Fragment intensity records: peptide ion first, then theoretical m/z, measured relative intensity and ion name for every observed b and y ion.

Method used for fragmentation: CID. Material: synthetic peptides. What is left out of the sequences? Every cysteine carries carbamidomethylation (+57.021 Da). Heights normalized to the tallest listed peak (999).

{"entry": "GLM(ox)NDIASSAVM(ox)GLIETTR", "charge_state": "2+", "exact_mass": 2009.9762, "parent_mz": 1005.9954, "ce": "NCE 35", "ms2": {"318.148": [30, "b3"], "377.214": [240, "y3"], "432.191": [30, "b4"], "506.257": [659, "y4"], "518.279": [10, "y9++"], "547.218": [80, "b5"], "597.313": [70, "y11++"], "619.341": [649, "y5"], "660.302": [220, "b6"], "676.348": [30, "y13++"], "731.339": [240, "b7"], "732.425": [150, "y6"], "789.446": [739, "y7"], "790.403": [160, "y15++"], "818.371": [150, "b8"], "847.425": [100, "y16++"], "905.403": [170, "b9"], "920.943": [150, "y17++"], "936.482": [709, "y8"], "976.440": [180, "b10"], "977.485": [100, "y18++"], "1035.550": [500, "y9"], "1075.509": [170, "b11"], "1106.587": [420, "y10"], "1193.620": [549, "y11"], "1222.544": [320, "b12"], "1279.566": [30, "b13"], "1280.651": [939, "y12"], "1351.689": [999, "y13"], "1392.650": [420, "b14"], "1464.773": [180, "y14"], "1505.734": [350, "b15"], "1579.800": [70, "y15"], "1634.776": [170, "b16"], "1693.843": [40, "y16"], "1735.824": [60, "b17"], "1836.872": [70, "b18"]}}

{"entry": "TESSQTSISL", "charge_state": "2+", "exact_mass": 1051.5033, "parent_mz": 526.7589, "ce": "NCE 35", "ms2": {"219.134": [800, "y2"], "231.098": [75, "b2"], "318.130": [50, "b3"], "332.218": [175, "y3"], "405.162": [100, "b4"], "419.250": [500, "y4"], "520.298": [75, "y5"], "533.220": [150, "b5"], "634.268": [475, "b6"], "648.356": [50, "y6"], "721.300": [175, "b7"], "735.388": [50, "y7"], "822.420": [75, "y8"], "834.384": [999, "b8"], "921.416": [300, "b9"]}}

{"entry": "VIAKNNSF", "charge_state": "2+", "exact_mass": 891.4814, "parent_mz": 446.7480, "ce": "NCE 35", "ms2": {"166.086": [90, "y1"], "213.160": [310, "b2"], "253.118": [20, "y2"], "284.197": [20, "b3"], "340.672": [10, "y6++"], "364.208": [120, "b7++"], "397.214": [50, "y7++"], "412.292": [10, "b4"], "609.299": [40, "y5"], "640.378": [20, "b6"], "680.336": [999, "y6"], "727.410": [140, "b7"], "793.420": [20, "y7"]}}

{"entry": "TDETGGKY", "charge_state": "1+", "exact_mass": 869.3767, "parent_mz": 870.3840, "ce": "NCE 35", "ms2": {"310.176": [100, "y2"], "346.124": [40, "b3"], "367.198": [150, "y3"], "424.219": [210, "y4"], "447.172": [150, "b4"], "504.194": [100, "b5"], "525.267": [689, "y5"], "561.215": [190, "b6"], "654.309": [999, "y6"], "689.310": [579, "b7"], "769.336": [30, "y7"]}}

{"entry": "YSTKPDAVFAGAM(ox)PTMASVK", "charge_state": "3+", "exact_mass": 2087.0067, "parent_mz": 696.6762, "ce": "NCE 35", "ms2": {"246.181": [20, "y2"], "333.213": [50, "y3"], "367.199": [60, "y7++"], "404.250": [50, "y4"], "431.719": [30, "b8++"], "440.717": [100, "y8++"], "476.236": [60, "y9++"], "480.245": [80, "b4"], "504.746": [160, "y10++"], "505.253": [140, "b9++"], "535.291": [30, "y5"], "540.772": [240, "b10++"], "569.282": [130, "b11++"], "577.298": [20, "b5"], "604.801": [260, "b12++"], "613.799": [200, "y12++"], "636.339": [40, "y6"], "663.333": [30, "y13++"], "678.319": [879, "b13++"], "726.845": [10, "b14++"], "733.391": [999, "y7"], "756.365": [30, "y15++"], "763.362": [30, "b7"], "777.369": [20, "b15++"], "804.892": [30, "y16++"], "842.889": [30, "b16++"], "862.430": [200, "b8"], "868.939": [20, "y17++"], "878.408": [80, "b17++"], "880.427": [430, "y8"], "919.463": [30, "y18++"], "921.924": [80, "b18++"], "951.464": [110, "y9"], "962.979": [60, "y19++"], "971.458": [110, "b19++"], "1008.485": [290, "y10"], "1009.499": [290, "b9"], "1079.522": [70, "y11"], "1080.536": [250, "b10"], "1137.557": [60, "b11"], "1208.595": [40, "b12"], "1226.591": [10, "y12"], "1355.630": [40, "b13"]}}

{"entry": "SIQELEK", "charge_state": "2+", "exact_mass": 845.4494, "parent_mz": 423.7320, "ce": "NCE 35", "ms2": {"147.113": [20, "y1"], "201.123": [240, "b2"], "276.155": [20, "y2"], "323.674": [50, "y5++"], "329.182": [40, "b3"], "380.216": [20, "y6++"], "389.239": [20, "y3"], "458.225": [10, "b4"], "518.282": [110, "y4"], "571.309": [20, "b5"], "646.341": [999, "y5"], "700.351": [40, "b6"]}}

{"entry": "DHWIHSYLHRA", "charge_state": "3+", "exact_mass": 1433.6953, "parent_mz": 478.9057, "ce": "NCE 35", "ms2": {"192.111": [20, "y3++"], "246.156": [40, "y2"], "248.653": [30, "y4++"], "253.093": [360, "b2"], "330.185": [40, "y5++"], "345.161": [190, "b5++"], "373.701": [360, "y6++"], "383.215": [240, "y3"], "388.677": [200, "b6++"], "439.172": [150, "b3"], "442.230": [250, "y7++"], "470.209": [490, "b7++"], "496.299": [270, "y4"], "498.772": [130, "y8++"], "526.751": [30, "b8++"], "552.257": [90, "b4"], "591.812": [999, "y9++"], "595.281": [20, "b9++"], "659.362": [190, "y5"], "660.341": [70, "y10++"], "673.331": [40, "b10++"], "689.315": [90, "b5"], "746.394": [220, "y6"], "776.347": [10, "b6"], "883.453": [20, "y7"]}}

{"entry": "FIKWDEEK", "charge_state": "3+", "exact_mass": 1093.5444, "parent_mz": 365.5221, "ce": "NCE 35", "ms2": {"147.113": [40, "y1"], "260.616": [30, "y4++"], "261.160": [100, "b2"], "276.155": [80, "y2"], "288.171": [70, "b4++"], "345.684": [100, "b5++"], "353.656": [90, "y5++"], "389.255": [20, "b3"], "405.198": [40, "y3"], "410.205": [70, "b6++"], "417.703": [999, "y6++"], "474.727": [500, "b7++"], "520.225": [90, "y4"], "575.334": [20, "b4"], "706.304": [90, "y5"], "819.404": [10, "b6"]}}

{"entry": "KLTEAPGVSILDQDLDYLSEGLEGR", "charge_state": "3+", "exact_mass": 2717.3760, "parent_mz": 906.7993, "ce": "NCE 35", "ms2": {"343.234": [20, "b3"], "361.183": [140, "y3"], "398.732": [10, "b8++"], "472.277": [70, "b4"], "474.267": [90, "y4"], "498.790": [20, "b10++"], "512.259": [20, "y9++"], "531.289": [480, "y5"], "543.314": [240, "b5"], "555.332": [40, "b11++"], "569.772": [10, "y10++"], "612.845": [40, "b12++"], "626.314": [40, "y11++"], "640.366": [30, "b6"], "660.331": [340, "y6"], "676.875": [30, "b13++"], "683.828": [30, "y12++"], "697.388": [30, "b7"], "734.388": [120, "b14++"], "747.363": [999, "y7"], "790.930": [170, "b15++"], "796.456": [230, "b8"], "805.371": [120, "y14++"], "848.444": [290, "b16++"], "860.447": [490, "y8"], "861.913": [240, "y15++"], "883.488": [110, "b9"], "918.455": [30, "y16++"], "929.975": [150, "b17++"], "961.971": [100, "y17++"], "986.517": [649, "b18++"], "996.572": [130, "b10"], "1011.505": [70, "y18++"], "1023.511": [310, "y9"], "1030.033": [180, "b19++"], "1040.016": [50, "y19++"], "1088.542": [350, "y20++"], "1094.555": [500, "b20++"], "1109.656": [130, "b11"], "1123.065": [250, "b21++"], "1124.061": [120, "y21++"], "1138.537": [300, "y10"], "1179.607": [400, "b22++"], "1188.582": [30, "y22++"], "1224.683": [90, "b12"], "1239.106": [60, "y23++"], "1244.129": [649, "b23++"], "1251.622": [110, "y11"], "1272.639": [130, "b24++"], "1295.648": [10, "y24++"], "1352.742": [30, "b13"], "1366.649": [60, "y12"], "1467.769": [30, "b14"], "1494.707": [20, "y13"], "1609.734": [30, "y14"]}}

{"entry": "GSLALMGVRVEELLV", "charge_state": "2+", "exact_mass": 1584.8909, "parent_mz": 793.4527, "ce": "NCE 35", "ms2": {"344.254": [10, "y3"], "473.297": [30, "y4"], "557.308": [20, "b11++"], "573.307": [20, "b6"], "602.340": [10, "y5"], "621.829": [210, "b12++"], "629.365": [20, "y11++"], "664.884": [80, "y12++"], "678.371": [999, "b13++"], "701.408": [20, "y6"], "721.426": [90, "y13++"], "729.396": [30, "b8"], "734.913": [879, "b14++"], "857.509": [40, "y7"], "885.497": [40, "b9"], "956.578": [10, "y8"], "984.566": [40, "b10"], "1013.599": [30, "y9"], "1113.609": [80, "b11"], "1144.639": [10, "y10"], "1242.651": [80, "b12"], "1355.735": [100, "b13"]}}

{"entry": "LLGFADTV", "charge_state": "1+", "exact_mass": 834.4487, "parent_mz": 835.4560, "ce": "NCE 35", "ms2": {"284.197": [40, "b3"], "334.161": [70, "y3"], "405.198": [20, "y4"], "431.265": [110, "b4"], "502.302": [300, "b5"], "552.266": [110, "y5"], "609.288": [400, "y6"], "617.329": [619, "b6"], "718.377": [999, "b7"], "722.372": [60, "y7"]}}

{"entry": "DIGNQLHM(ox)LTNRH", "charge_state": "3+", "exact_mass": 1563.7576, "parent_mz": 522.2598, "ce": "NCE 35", "ms2": {"229.118": [40, "b2"], "463.213": [40, "b8++"], "583.298": [20, "y9++"], "640.353": [60, "y5"], "641.325": [10, "b6"], "668.831": [999, "y11++"]}}

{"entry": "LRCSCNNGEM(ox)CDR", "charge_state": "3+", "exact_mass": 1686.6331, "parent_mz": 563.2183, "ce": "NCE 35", "ms2": {"175.119": [43, "y1"], "259.131": [43, "b4++"], "270.192": [87, "b2"], "290.146": [130, "y2"], "299.110": [217, "y4++"], "339.147": [87, "b5++"], "363.631": [87, "y5++"], "392.142": [261, "y6++"], "396.168": [348, "b6++"], "430.223": [130, "b3"], "449.163": [304, "y7++"], "450.177": [565, "y3"], "453.189": [695, "b7++"], "481.700": [261, "b8++"], "506.185": [87, "y8++"], "517.255": [174, "b4"], "546.221": [434, "b9++"], "586.200": [130, "y9++"], "597.212": [999, "y4"], "619.739": [217, "b10++"], "677.286": [130, "b5"], "709.731": [130, "y11++"], "726.255": [348, "y5"], "757.268": [174, "b12++"], "783.276": [739, "y6"], "791.329": [174, "b6"], "897.319": [130, "y7"], "905.372": [130, "b7"]}}

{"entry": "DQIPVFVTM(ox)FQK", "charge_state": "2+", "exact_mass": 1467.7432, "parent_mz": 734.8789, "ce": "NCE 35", "ms2": {"244.093": [170, "b2"], "357.177": [190, "b3"], "422.240": [20, "y3"], "454.230": [30, "b4"], "508.268": [10, "y8++"], "553.298": [100, "b5"], "556.794": [200, "y9++"], "569.275": [40, "y4"], "613.336": [110, "y10++"], "670.323": [120, "y5"], "677.365": [40, "y11++"], "700.366": [40, "b6"], "769.391": [60, "y6"], "799.435": [70, "b7"], "900.483": [20, "b8"], "916.460": [140, "y7"], "1015.528": [20, "y8"], "1047.518": [10, "b9"], "1112.581": [999, "y9"], "1225.665": [50, "y10"], "1322.645": [20, "b11"]}}